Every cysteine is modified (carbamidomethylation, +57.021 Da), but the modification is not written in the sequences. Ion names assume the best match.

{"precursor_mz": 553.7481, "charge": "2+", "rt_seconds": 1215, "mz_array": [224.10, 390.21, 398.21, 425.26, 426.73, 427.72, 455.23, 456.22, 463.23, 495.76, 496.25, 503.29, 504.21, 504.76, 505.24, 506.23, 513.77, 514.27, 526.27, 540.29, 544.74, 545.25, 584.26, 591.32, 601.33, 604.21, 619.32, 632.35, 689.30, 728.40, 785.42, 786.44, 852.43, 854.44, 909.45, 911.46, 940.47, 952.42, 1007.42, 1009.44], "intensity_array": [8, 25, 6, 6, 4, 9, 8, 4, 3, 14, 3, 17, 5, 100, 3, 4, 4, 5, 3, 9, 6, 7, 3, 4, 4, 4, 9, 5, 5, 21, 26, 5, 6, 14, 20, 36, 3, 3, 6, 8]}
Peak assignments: y(4) (390.21), y(5) (503.29), y(7) (728.40), y(8) (785.42), y(9) (952.42), y(10) (1009.44), b(6) (604.21), y(9)-H3PO4 (854.44), y(9)-H3PO4(2+) (427.72), y(10)-H3PO4 (911.46), b(3)-H3PO4 (224.10), b(6)-H3PO4 (506.23), b(7)-H3PO4 (619.32), prec-H3PO4(2+) (504.76), prec-H2O(2+) (544.74), prec-H2O(2+) M+1 (545.25)
Candidates, best first: {"PGS[+79.9663]GPQLGTGR": "99%"}
PTMs: phosphorylation on S3
Bonds covered: 6 of 10
Source protein: PDZ domain-containing protein GIPC1 (GIPC1, O14908)
Order taken from the database: P5-Q6, G8-R11

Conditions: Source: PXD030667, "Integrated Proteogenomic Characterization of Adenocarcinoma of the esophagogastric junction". Taxonomy: Homo sapiens. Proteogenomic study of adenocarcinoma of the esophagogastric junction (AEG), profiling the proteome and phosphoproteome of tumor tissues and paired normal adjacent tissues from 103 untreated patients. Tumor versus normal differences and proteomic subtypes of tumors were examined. enzyme=trypsin. Mass spectrometer used: autoflex.